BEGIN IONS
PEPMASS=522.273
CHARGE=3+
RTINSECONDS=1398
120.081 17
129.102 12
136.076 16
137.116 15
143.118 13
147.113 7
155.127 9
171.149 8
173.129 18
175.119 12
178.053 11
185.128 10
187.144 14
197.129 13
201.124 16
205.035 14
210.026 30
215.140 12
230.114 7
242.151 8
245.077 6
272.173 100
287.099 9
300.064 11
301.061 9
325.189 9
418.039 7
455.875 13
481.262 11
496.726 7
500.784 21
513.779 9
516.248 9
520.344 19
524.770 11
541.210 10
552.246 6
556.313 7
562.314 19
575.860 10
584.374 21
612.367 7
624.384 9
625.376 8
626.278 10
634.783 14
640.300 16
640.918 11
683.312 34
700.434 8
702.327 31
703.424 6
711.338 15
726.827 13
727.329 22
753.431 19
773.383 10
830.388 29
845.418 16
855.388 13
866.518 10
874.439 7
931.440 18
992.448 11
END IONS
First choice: none found

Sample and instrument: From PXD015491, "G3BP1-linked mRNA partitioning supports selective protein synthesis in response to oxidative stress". The sample originates from Homo sapiens. Sample conditions: strain: PC-3; material: cells; extract: streptavidin pull-down of APEX-biotinylated proteins; silac mix: light empty-vector APEX control and heavy APEX-G3BP1. Protein cleavage by trypsin. Measured on Orbitrap Fusion Lumos (HCD).